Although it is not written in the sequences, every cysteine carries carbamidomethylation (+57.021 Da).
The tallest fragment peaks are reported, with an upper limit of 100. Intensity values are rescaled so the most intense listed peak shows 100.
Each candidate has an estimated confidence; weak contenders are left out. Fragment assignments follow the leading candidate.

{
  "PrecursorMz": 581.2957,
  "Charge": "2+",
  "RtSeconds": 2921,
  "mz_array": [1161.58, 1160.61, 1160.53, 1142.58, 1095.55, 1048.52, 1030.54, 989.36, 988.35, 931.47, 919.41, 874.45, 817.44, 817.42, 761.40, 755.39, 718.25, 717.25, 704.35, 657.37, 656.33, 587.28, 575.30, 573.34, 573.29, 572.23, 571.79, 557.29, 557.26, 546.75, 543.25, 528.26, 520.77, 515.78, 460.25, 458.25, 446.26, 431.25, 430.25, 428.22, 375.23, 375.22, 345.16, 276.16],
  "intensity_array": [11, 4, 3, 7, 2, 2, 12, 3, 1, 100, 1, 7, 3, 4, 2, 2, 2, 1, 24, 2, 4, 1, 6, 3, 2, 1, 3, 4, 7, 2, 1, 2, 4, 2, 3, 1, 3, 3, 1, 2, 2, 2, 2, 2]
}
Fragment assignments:
276.16  y2+
375.23  y3+
446.26  y4+
575.30  y5+
704.35  y6+
817.44  y7+
874.45  y8+
931.47  y9+
1030.54  y10+
515.78  y10++
345.16  b4+
458.25  b5+
587.28  b6+
557.29  y5-H2O+
430.25  a5+
1161.58  precursor+
Best hit: MVGGIEEAVEK
Conf.: confident
Modified residues: none
Formula: C49H84N12O18S
Theoretical neutral mass: 1160.5747 Da
Error: +1.8 ppm
Matched intensity: 70%
Precursor neutral mass: 1160.577 Da
Peptide ends: one end was not made by the enzyme

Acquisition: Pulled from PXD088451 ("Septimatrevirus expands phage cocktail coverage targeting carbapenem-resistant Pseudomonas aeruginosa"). Proteins were proteolysed with trypsin. MS/MS acquired on timsTOF HT.